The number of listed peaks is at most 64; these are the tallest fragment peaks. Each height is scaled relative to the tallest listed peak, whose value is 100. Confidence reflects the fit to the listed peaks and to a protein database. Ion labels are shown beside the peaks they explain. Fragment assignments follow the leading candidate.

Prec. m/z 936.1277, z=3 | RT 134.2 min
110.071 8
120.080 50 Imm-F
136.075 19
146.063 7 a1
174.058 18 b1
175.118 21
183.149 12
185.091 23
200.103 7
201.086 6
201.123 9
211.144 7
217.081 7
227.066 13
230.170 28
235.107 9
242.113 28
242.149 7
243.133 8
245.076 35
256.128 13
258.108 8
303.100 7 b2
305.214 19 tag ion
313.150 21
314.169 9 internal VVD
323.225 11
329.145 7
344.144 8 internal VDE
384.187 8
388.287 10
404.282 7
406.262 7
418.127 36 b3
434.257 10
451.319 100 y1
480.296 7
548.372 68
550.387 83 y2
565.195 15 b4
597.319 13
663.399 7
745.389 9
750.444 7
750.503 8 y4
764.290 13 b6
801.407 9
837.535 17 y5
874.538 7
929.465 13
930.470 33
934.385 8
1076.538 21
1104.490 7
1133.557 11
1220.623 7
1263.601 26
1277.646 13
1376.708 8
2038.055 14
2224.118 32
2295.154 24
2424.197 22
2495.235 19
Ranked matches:
1. [+42.0106]-MEDFQASEETAFVVDEVSSIVK[+304.2071] (prob. 0.90)
Modified residues: acetylation on the N-terminus and a TMTpro tag on K22
Chemical formula: C117[13C]7H193N25[15N]2O44S
Calculated mass: 2805.3591 Da
Precursor mass error: +0.8 ppm
Probable co-eluting peptide: [+304.2071]-EYFGQFGEIEAIELPIDPK[+304.2071] (3+), giving y2 548.37, b2 597.32, y3 663.40, b4 801.41, b5 929.47, b6 1076.54, b7 1133.56

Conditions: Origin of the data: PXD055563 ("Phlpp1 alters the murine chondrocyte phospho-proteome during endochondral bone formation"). In terms of species, the sample is from Mus musculus. The sample: material: chondrocytes; extract: total protein (unenriched); fraction: 01. The protein sample was treated with trypsin for digestion. Analysis was carried out on Orbitrap Fusion Lumos.